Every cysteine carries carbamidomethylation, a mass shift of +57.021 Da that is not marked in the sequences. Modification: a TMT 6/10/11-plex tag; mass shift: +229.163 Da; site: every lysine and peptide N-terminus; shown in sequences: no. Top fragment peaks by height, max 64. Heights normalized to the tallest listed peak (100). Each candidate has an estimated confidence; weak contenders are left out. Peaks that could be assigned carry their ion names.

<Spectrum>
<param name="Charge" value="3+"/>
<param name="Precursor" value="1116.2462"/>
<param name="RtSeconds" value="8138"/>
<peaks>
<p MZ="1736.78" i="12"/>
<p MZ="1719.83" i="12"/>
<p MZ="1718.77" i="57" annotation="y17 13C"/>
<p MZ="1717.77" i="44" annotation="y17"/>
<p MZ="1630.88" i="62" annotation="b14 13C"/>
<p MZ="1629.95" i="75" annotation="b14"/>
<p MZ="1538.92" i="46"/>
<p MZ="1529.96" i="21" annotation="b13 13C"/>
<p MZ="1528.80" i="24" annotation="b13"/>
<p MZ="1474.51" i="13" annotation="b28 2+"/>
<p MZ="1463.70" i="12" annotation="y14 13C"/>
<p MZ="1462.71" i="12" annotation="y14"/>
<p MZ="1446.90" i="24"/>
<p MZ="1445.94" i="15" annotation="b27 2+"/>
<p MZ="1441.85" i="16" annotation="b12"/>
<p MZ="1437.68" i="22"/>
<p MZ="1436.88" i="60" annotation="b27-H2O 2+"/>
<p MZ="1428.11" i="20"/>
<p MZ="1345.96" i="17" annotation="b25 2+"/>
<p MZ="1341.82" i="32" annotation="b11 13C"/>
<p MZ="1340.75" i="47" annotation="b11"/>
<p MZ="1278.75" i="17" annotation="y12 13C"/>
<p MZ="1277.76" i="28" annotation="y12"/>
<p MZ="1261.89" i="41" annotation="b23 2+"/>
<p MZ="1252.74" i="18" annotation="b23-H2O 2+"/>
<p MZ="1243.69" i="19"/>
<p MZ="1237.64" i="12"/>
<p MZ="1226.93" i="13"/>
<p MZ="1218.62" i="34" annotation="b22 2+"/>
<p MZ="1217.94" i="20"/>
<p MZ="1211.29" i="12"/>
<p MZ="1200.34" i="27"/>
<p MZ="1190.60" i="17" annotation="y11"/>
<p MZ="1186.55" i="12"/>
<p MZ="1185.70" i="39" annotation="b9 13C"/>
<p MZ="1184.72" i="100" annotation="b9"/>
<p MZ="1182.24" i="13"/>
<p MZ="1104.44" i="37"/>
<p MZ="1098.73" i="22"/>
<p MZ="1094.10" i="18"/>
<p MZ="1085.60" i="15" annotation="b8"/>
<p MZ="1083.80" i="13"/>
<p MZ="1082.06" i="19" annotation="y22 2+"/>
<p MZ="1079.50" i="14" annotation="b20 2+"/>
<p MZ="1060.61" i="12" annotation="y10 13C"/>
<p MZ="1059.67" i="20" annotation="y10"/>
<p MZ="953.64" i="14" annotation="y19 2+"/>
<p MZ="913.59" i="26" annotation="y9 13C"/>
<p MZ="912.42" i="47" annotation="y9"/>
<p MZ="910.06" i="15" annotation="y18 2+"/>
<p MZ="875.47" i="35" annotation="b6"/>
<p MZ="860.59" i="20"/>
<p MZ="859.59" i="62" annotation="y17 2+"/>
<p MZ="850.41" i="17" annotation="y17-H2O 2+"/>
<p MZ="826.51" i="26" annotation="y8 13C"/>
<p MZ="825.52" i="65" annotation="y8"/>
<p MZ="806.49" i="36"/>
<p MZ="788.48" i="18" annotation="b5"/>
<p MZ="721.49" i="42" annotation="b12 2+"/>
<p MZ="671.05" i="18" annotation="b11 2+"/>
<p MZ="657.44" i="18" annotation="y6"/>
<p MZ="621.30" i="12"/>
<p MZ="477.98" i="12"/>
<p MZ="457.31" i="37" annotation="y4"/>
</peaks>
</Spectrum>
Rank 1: ISVMQSPLVGVTSTPGTGQSMFSPASIGQPR
Certainty: confident, 99%
Formula: C142[13C]4H241N38[15N]O46S2
Calculated monoisotopic mass: 3345.7264 Da
Mass error: -2.9 ppm
Intensity explained: 75%
Backbone bonds with an ion: 17 of 30
Source protein: Nucleoporin NUP35 (NUP35, Q8NFH5)
Protein positions: 116-146
Protein's organism: Homo sapiens
Observed mass: 3345.717 Da
Residues the ladder does not order: I1-Q5, P7-L8, G10-V11, P15-T17, G18-Q19, P24-A25, S26-I27, Q29-R31

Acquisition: Biological source: Homo sapiens. Digestion protease: trypsin. Mass spectrometer: Orbitrap Fusion Lumos. Fragmentation method: CID. Fragment tolerance: 0.5 m/z.